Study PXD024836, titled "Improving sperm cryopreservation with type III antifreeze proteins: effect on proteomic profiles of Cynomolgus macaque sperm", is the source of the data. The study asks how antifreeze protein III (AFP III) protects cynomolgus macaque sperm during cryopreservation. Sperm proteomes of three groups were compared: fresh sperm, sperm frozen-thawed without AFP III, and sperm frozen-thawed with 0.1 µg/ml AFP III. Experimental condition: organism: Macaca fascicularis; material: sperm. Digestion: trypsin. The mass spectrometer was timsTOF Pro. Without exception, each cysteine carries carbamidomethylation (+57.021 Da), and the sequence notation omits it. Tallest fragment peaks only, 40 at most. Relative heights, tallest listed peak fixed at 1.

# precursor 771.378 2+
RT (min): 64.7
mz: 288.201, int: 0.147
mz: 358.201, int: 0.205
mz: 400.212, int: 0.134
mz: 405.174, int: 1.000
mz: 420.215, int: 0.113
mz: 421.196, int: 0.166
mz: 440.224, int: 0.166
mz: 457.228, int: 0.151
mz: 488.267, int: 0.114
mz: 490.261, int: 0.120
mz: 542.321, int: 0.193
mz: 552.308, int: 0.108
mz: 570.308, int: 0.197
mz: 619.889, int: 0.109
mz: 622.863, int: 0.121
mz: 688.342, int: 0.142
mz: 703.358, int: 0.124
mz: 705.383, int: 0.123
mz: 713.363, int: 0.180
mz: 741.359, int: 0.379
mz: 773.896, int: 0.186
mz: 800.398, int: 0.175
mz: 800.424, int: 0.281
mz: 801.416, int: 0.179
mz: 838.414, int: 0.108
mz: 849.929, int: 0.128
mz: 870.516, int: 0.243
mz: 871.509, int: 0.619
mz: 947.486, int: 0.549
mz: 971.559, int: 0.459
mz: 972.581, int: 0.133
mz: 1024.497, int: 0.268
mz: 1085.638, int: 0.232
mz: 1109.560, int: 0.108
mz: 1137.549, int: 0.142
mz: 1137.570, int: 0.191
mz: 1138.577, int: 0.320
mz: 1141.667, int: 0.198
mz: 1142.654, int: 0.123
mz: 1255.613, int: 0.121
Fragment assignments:
405.174,y4+
1255.613,y11+
741.359,b7+
838.414,b8+ +P
1137.570,b10+ +WL
713.363,a7+
421.196,int(HPW)
Assignment: SAQFGLHPWLPSAM
Assignment confidence: 0.85
Chemical formula: C72H104N18O18S